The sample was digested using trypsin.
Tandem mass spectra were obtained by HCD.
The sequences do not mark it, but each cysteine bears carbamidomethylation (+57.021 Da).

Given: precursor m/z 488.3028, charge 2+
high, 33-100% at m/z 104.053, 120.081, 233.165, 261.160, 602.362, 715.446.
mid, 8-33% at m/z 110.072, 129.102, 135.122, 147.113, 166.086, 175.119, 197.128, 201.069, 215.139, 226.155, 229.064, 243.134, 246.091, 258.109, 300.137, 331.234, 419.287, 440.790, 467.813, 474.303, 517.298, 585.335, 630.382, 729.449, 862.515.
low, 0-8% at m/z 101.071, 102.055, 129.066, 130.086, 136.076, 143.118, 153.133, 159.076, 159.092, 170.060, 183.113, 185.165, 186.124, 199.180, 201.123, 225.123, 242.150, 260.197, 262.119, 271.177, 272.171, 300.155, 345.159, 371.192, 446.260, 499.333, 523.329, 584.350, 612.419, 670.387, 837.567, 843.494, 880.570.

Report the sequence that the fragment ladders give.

The precursor m/z of 488.3028 at charge 2+ translates to a neutral mass of 974.591 Da.

Take water plus a proton (19.018) as the start and read the y series from the C-terminus:
y1 175.119: +156.101 = R
y(n) 474.303: +299.184 = an unresolved gap
y(n) 602.362: +128.059 = Q
y(n) 715.446: +113.084 = L/I
y(n) 862.515: +147.069 = F
Step from the last y ion to MH+: 113.08 = L/I

These singly charged ions give only part of the sequence: LFLQ{299.184}R. Any L could be I.

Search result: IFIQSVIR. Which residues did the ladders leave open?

299.184 Da is SVI, whose residues add up to 299.185.
The peptide's calculated mass is 974.591 Da.

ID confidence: high, 99%
Peak assignments: imm(Q) 101.07; imm(F) 120.08; y1 175.12; a2 233.17; int. IQ 242.15; b2 261.16; y2-NH3 271.18; y4 474.30; y5-H2O 584.35; y5-NH3 585.34; y5 602.36; b6-H2O 670.39; y6 715.45; y7 862.52